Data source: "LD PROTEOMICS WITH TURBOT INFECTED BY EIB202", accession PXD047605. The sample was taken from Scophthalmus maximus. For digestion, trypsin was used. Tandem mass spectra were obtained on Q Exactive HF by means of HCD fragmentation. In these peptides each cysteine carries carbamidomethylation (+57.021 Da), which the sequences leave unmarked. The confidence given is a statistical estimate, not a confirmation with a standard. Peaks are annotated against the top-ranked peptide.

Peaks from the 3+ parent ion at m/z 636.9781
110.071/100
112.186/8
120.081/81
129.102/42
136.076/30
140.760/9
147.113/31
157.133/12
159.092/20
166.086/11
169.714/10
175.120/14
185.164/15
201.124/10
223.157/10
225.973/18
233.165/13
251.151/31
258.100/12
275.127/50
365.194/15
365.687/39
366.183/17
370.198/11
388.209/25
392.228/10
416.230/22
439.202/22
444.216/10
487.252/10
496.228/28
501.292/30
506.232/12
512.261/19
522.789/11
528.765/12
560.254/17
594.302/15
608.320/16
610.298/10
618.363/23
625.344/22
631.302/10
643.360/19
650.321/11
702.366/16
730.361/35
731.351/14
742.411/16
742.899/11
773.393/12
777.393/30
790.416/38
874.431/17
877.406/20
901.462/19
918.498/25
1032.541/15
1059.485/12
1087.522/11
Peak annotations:
- 110.071: H immonium
- 120.081: F immonium
- 166.086: y1
- 251.151: b4²⁺
- 275.127: b2
- 365.194: int NLH
- 365.687: b6²⁺
- 370.198: b3-H2O
- 388.209: b3
- 416.230: y3
- 439.202: b7²⁺
- 496.228: b8²⁺
- 501.292: b4
- 512.261: int FNLH
- 560.254: b9²⁺
- 631.302: precursor-NH3³⁺
- 643.360: y5
- 702.366: a6
- 730.361: b6
- 773.393: y6-NH3
- 790.416: y6
- 877.406: b7
- 901.462: y7-NH3
- 918.498: y7
- 1032.541: y8
Peptide: HHILNDM[Oxidation]NQFNLHLF
Probability correct: 0.99
Other contenders: nothing close
Calculated mass: 1907.9101 Da | Mass error: +1.2 ppm | Matched intensity: 57% | Cleavages seen: 10 of 14 | Neutral mass: 1907.912 Da | Stretches of unproven order: N5-D6, N11-L12, H13-L14